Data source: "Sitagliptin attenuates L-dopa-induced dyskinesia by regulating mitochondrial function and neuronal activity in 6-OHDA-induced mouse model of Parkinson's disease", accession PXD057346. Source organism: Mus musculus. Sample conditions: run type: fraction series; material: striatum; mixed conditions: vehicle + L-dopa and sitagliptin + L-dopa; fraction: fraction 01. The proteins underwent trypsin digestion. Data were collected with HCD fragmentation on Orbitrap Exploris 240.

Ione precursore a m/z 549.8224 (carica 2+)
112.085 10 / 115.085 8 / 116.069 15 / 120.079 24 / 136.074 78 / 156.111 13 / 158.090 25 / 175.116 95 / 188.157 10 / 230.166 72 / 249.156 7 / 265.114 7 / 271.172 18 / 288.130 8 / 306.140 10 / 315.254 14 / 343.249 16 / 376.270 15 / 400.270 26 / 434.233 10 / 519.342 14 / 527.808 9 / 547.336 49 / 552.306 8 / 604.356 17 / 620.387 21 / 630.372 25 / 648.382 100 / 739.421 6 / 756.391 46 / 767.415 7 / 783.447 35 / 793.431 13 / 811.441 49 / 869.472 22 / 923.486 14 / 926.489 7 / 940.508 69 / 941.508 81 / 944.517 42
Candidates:
* (+229.16)-LGFTYLR (prob. 99%)
Theoretical neutral mass: 1097.6436 Da; Mass error: -12.2 ppm; Backbone bonds with an ion: 6 of 6; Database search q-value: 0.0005; Precursor neutral mass: 1097.630 Da; Order not shown by the fragments: none
Peak identities:
112.085 10 immonium R-NH3 / 115.085 8 ? / 116.069 15 ? / 120.079 24 immonium F / 136.074 78 immonium Y / 156.111 13 ? / 158.090 25 y_1-NH3 / 175.116 95 y_1 / 188.157 10 ? / 230.166 72 cleaved tag / 249.156 7 ? / 265.114 7 internal TY / 271.172 18 y_2-NH3 / 288.130 8 internal GFT-H2O / 306.140 10 internal GFT / 315.254 14 a_1 / 343.249 16 b_1 / 376.270 15 ? / 400.270 26 b_2 / 434.233 10 y_3-NH3 / 519.342 14 a_3 / 527.808 9 ? / 547.336 49 b_3 / 552.306 8 y_4 / 604.356 17 ? / 620.387 21 a_4 / 630.372 25 b_4-H2O / 648.382 100 b_4 / 739.421 6 ? / 756.391 46 y_6 / 767.415 7 ? / 783.447 35 a_5 / 793.431 13 b_5-H2O / 811.441 49 b_5 / 869.472 22 ? / 923.486 14 ? / 926.489 7 ? / 940.508 69 ? / 941.508 81 ? / 944.517 42 ?